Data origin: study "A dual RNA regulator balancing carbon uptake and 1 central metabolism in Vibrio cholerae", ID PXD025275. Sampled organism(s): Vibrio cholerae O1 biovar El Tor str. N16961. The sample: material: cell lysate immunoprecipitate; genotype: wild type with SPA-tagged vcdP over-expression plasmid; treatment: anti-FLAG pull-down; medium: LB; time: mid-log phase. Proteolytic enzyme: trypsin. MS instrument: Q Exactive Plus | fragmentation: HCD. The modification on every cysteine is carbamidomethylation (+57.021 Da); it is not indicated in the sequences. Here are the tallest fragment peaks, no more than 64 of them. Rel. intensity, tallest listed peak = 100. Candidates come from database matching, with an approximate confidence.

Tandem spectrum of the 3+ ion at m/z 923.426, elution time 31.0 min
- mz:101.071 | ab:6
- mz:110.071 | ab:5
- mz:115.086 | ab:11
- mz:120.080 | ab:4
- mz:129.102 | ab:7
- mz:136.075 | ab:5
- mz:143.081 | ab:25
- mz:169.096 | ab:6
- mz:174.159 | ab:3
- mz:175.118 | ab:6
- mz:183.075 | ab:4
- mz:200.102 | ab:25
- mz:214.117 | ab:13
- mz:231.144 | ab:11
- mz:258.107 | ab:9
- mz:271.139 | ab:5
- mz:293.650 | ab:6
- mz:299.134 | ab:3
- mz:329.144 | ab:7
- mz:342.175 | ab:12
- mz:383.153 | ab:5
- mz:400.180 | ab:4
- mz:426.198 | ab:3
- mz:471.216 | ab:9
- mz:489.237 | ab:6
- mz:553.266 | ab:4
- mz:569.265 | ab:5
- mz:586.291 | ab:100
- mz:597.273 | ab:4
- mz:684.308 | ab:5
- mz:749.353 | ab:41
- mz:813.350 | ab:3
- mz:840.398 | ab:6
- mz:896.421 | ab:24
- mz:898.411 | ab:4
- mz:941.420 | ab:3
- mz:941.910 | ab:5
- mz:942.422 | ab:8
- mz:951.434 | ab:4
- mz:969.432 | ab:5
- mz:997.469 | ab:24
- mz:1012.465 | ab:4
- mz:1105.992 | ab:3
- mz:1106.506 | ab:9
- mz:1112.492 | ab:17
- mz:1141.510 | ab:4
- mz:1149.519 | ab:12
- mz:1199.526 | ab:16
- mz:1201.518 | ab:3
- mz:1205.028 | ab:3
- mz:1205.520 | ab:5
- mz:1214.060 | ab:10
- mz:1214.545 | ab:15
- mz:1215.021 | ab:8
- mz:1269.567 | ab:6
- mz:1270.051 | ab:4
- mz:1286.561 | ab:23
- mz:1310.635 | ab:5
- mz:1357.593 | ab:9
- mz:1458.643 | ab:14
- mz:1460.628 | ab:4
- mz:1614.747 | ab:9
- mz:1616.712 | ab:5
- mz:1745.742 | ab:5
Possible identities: {"AAAQESGATVHMGVTASSDTFYPGQER": 0.99}
Modified residues: none
Formula: C116H178N34O43S
Calculated mass: 2767.2508 Da
From protein: Uridine phosphorylase (VC_1034, Q9KT71)
Residues: 146-172
Order not fixed by the main ion series: S6-V10, H11-V14, G24-E26
What each peak is:
- y1, 175.118
- y4, 489.237
- y5, 586.291
- y5++, 293.650
- y6, 749.353
- y7, 896.421
- y8, 997.469
- y9, 1112.492
- y10, 1199.526
- y11, 1286.561
- y12, 1357.593
- y13, 1458.643
- y17++, 941.910
- y22++, 1149.519
- b2, 143.081
- b3, 214.117
- b4, 342.175
- b5, 471.216
- y5-NH3, 569.265
- y23-H2O++, 1205.028
- y23-NH3++, 1205.520
- y24-NH3++, 1269.567
- b13-H2O++, 597.273
- a2, 115.086
- internal AQ, 200.102
- internal QE, 258.107
- internal AAQ, 271.139
- internal AQE, 329.144
- internal AAQE, 400.180
- imm(Q), 101.071
- imm(H), 110.071
- imm(F), 120.080
- imm(Y), 136.075